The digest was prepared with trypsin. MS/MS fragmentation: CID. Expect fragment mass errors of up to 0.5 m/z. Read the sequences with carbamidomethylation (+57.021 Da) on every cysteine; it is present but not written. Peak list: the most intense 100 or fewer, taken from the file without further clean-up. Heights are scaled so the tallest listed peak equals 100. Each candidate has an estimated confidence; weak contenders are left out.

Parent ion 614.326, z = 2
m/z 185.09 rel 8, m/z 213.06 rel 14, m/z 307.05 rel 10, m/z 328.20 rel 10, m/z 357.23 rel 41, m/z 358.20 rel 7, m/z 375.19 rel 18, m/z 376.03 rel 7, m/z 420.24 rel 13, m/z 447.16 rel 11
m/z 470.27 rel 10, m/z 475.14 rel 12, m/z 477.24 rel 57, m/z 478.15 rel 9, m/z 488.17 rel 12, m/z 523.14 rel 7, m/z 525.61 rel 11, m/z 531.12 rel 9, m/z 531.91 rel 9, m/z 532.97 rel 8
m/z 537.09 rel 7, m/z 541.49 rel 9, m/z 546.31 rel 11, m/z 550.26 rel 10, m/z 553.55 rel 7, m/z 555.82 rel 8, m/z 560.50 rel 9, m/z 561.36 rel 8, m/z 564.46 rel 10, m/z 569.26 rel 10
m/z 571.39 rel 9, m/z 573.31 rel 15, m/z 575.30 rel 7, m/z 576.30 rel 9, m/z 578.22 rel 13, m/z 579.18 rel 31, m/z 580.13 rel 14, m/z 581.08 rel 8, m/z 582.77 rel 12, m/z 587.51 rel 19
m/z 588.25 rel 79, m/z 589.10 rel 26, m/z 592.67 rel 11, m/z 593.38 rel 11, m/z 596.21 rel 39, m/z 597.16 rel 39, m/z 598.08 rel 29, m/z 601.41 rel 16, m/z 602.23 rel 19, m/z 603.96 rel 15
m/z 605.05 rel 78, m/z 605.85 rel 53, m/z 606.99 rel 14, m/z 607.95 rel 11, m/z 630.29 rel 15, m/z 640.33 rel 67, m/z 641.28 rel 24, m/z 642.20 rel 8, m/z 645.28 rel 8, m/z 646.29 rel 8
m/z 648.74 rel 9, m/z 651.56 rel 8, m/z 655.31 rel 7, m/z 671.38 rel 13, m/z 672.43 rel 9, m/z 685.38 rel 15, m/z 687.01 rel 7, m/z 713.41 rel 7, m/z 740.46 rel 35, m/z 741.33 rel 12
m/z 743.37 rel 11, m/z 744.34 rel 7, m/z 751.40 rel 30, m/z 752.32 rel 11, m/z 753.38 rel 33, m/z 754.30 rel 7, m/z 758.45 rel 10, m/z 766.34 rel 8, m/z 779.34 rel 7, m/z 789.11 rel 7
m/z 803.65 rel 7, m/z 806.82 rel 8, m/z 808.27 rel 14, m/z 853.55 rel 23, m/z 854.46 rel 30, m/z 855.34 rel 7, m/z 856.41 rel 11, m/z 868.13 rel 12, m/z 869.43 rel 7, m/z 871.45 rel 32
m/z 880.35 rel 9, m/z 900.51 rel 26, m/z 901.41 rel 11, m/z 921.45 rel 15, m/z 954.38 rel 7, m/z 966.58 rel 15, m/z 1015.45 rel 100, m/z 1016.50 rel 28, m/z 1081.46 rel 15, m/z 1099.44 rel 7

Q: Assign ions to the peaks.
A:
307.05: y2+ +CK
420.24: y3+ +L
477.24: y4+ +G
640.33: y5+ +Y
753.38: y6+ +L
900.51: y7+ +F
1015.45: y8+ +D
213.06: b2+ +VL
328.20: b3+ +D
475.14: b4+ +F
588.25: b5+ +L
751.40: b6+ +Y
921.45: b8+ +GL
1081.46: b9+ +C
185.09: a2+
447.16: a4+
605.05: parent-H2O++
478.15: y4+ iso1
589.10: b5+ iso1
641.28: y5+ iso1
752.32: b6+ iso1
754.30: y6+ iso1
901.41: y7+ iso1
1016.50: y8+ iso1

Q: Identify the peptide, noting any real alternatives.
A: VLDFLYGLCK (0.99)

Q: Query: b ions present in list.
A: b2, b3, b4, b5, b6, b8 and b9.